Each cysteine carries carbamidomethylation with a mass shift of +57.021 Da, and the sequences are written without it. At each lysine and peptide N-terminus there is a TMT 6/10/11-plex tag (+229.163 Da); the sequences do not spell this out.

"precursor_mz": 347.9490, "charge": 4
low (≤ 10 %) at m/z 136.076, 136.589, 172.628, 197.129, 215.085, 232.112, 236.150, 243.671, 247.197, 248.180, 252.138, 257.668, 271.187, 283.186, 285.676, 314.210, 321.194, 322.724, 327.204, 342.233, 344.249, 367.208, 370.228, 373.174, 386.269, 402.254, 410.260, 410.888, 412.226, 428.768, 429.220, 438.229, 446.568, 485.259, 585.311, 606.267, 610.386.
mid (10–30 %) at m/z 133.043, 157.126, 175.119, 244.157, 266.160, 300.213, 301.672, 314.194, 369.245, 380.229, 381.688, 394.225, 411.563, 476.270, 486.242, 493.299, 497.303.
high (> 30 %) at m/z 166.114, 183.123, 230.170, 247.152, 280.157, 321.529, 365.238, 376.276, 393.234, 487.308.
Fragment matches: {"175.119": "y1 +R", "166.114": "y2²⁺ +R", "252.138": "y4²⁺ +GD", "301.672": "y5²⁺ +V", "381.688": "y6²⁺ +C", "438.229": "y7²⁺ +I", "386.269": "b1 +R", "257.668": "b2²⁺ +Q", "314.210": "b3²⁺ +I", "394.225": "b4²⁺ +C", "314.194": "y2-NH3", "429.220": "y3-NH3", "485.259": "y4-H2O", "486.242": "y4-NH3", "585.311": "y5-NH3", "373.174": "y6-NH3²⁺", "497.303": "b2-NH3", "610.386": "b3-NH3", "133.043": "imm(C(cam))", "230.170": "whole tag"}
Proposed peptides:
#1 RQICVGDRR: 99%
Modifications: only the fixed ones
Formula: C53[13C]4H102N21[15N]O16S
Calculated monoisotopic mass: 1387.7669 Da
Mass error: -0.0 ppm
Share of listed intensity explained: 31%
Cleavages seen: 7 of 8
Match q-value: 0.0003
Protein: Cathepsin G (CTSG, P08311)
Protein positions: 183-191
Protein's organism: Homo sapiens
Precursor neutral mass: 1387.767 Da
Order taken from the database: G6-D7

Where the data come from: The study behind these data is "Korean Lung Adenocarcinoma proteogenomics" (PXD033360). The sample was sourced from Homo sapiens. Sample conditions: material: lung tissue; clinical group: never-smoker lung adenocarcinoma without EGFR or ALK alteration; extract: tryptic peptides, high-pH reversed-phase fraction, global proteome; fraction: 11. Enzyme used for proteolysis: trypsin. The peptide ions were fragmented by HCD; the mass spectrometer was Q Exactive.